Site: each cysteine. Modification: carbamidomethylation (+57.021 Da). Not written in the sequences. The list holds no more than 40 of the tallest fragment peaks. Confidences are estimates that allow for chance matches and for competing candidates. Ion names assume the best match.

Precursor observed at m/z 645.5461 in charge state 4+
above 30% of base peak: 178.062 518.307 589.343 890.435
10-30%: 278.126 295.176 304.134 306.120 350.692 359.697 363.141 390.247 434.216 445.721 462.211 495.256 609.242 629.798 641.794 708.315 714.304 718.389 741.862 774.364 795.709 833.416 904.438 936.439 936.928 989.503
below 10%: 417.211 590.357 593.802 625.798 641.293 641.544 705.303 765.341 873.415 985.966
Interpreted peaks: 390.247 = y3 +SKR; 518.307 = y4 +Q; 589.343 = y5 +A; 295.176 = y5^2; 718.389 = y6 +E; 359.697 = y6^2; 833.416 = y7 +D; 417.211 = y7^2; 890.435 = y8 +G; 445.721 = y8^2; 989.503 = y9 +V; 495.256 = y9^2; 306.120 = b3 +HQ[-17.0265]G; 708.315 = b7; 714.304 = b13^2; 350.692 = y6-18^2; 873.415 = y8-17; 278.126 = a3; 641.293 = p-17^4; 304.134 = internal-GVM[+15.9949]; 641.544 = p-17^4 iso1; 641.794 = p-17^4 iso2
Likeliest peptide: HQ[-17.0265]GVM[+15.9949]VGMGQKDCYVGDEAQSKR - 35%
Precursor neutral mass: 2578.155 Da

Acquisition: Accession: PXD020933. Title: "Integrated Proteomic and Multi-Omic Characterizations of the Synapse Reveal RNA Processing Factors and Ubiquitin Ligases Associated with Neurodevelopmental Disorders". Species in the dataset: Homo sapiens and Mus musculus. The proteins underwent trypsin digestion. The peptide ions were fragmented by HCD; the mass spectrometer was Q Exactive.